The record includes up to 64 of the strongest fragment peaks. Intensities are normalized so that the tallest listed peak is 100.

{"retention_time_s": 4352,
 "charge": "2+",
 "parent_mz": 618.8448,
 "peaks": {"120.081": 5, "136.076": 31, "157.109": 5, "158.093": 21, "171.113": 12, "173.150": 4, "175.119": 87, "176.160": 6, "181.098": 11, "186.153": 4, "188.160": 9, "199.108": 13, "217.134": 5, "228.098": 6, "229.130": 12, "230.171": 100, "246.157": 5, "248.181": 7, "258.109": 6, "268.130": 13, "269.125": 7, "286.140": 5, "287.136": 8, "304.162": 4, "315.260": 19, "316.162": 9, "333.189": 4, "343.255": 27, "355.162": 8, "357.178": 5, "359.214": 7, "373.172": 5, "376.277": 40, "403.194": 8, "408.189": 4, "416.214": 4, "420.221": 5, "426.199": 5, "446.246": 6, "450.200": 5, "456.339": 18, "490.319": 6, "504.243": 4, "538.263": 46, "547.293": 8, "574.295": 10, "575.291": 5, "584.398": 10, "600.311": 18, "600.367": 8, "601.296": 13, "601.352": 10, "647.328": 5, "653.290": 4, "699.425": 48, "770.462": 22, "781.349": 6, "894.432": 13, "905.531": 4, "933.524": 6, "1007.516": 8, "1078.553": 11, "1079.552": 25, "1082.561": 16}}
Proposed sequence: [TMT6plex]-LLQDAYER
Conf.: almost certain
Mods: a TMT 6/10/11-plex tag on the N-terminus; Intensity explained: 56%; Backbone bonds with an ion: 7 of 7
Matched peaks:
Imm-Y: 136.076
y_1-H2O: 157.109
y_1-NH3: 158.093
y_1: 175.119
intact tag: 230.171
y_2-NH3: 287.136
y_2: 304.162
a_1: 315.260
b_1: 343.255
int(LQD): 357.178
y_3-NH3: 450.200
b_2: 456.339
y_4: 538.263
b_3: 584.398
y_5: 653.290
b_4: 699.425
b_5: 770.462
y_6: 781.349
y_7: 894.432
a_6: 905.531
b_6: 933.524

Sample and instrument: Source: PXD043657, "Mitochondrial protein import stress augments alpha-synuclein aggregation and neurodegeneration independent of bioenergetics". Biological source: Mus musculus. Recorded for this sample: material: spinal cord, Triton X-100 insoluble fraction; extract: 0.5% Triton X-100 insoluble fraction. Cleavage enzyme: trypsin. The instrument in this experiment was Orbitrap Fusion Lumos.